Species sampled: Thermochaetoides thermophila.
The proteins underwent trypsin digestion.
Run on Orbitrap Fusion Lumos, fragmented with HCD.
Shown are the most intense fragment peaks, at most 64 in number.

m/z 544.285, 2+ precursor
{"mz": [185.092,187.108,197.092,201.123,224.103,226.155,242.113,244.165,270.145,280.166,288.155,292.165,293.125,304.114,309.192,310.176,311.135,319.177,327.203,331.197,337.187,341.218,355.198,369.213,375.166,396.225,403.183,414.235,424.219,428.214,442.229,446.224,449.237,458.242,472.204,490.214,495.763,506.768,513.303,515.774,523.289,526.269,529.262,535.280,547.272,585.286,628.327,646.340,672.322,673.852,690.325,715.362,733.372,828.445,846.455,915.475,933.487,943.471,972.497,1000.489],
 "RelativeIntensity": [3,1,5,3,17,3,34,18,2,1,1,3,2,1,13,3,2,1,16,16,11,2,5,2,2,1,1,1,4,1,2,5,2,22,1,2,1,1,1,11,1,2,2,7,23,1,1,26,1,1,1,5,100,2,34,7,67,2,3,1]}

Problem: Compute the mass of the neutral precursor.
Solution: 1086.555 Da [(m/z − 1.00728) × 2].

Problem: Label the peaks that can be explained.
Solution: 244.165: y2 | 331.197: y3 | 446.224: y4 | 547.272: y5 | 646.340: y6 | 733.372: y7 | 846.455: y8 | 933.487: y9 | 515.774: y10^2 | 242.113: b3 | 355.198: b4 | 442.229: b5 | 226.155: y2-H2O | 428.214: y4-H2O | 529.262: y5-H2O | 628.327: y6-H2O | 715.362: y7-H2O | 828.445: y8-H2O | 915.475: y9-H2O | 458.242: y9-H2O^2 | 506.768: y10-H2O^2 | 224.103: b3-H2O | 337.187: b4-H2O | 424.219: b5-H2O | 523.289: b6-H2O | 327.203: a4 | 414.235: a5 | 535.280: precursor-H2O^2 | 185.092: PS internal | 187.108: SV internal | 201.123: SL internal | 270.145: SLS-H2O internal | 288.155: SLS internal | 304.114: TDS internal | 403.183: SVTD internal

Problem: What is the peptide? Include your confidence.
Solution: GPSLSVTDSPK 0.99

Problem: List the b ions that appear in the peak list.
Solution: b3, b4 and b5.

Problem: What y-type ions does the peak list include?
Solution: y2, y3, y4, y5, y6, y7, y8, y9 and y10.